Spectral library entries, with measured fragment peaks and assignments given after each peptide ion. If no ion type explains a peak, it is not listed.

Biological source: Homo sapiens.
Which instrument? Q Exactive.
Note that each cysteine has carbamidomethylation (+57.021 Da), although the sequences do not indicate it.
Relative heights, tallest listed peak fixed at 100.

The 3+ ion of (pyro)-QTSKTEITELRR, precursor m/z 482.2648
101.072, 20 "Imm-Q"
102.056, 32 "Imm-E"
112.088, 9 "Imm-R-NH3"
175.120, 36 "y(1)"
185.093, 11 "a(2)"
222.657, 28 "y(3)^2"
394.245, 21 "y(6)^2"
458.766, 28 "y(7)^2"
476.261, 28 "p-H2O^3"
500.284, 11 "y(8)-H2O^2"
509.290, 100 "y(8)^2"
616.851, 11 "y(10)^2"
674.393, 9 "y(5)"
Certainty: 99%